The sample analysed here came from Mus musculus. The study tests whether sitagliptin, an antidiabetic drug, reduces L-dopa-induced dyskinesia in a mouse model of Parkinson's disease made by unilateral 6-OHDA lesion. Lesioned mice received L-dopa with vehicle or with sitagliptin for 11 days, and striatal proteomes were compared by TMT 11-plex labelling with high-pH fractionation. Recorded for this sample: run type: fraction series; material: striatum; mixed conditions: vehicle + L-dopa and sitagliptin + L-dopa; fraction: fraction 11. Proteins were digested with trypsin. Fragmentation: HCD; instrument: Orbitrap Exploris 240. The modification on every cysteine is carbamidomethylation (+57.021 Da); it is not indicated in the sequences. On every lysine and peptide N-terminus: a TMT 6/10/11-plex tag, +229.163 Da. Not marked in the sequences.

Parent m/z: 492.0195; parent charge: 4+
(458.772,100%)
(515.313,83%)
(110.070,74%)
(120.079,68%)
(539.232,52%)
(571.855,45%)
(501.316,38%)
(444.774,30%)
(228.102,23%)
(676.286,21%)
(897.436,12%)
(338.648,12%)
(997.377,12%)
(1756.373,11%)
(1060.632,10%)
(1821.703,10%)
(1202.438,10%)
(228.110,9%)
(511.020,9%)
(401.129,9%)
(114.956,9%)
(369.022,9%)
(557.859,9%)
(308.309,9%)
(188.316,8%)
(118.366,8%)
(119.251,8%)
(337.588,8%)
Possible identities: {"AKEELIFHCGFR": "fairly high, 90%"}
Theoretical neutral mass: 1964.0708 Da | Precursor error: -11.1 ppm | Explained intensity: 64% | Bond coverage: 5 of 11 | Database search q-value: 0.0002 | From protein: Pre-rRNA-processing protein TSR1 homolog (Tsr1, Q5SWD9) | Residues: 609-620 | Order not shown by the fragments: A1-E4, C9-R12
Assigned peaks:
- 110.070: imm(H)
- 120.079: imm(F)
- 338.648: y5 2+
- 458.772: b4 2+
- 515.313: b5 2+
- 539.232: y4
- 571.855: b6 2+
- 676.286: y5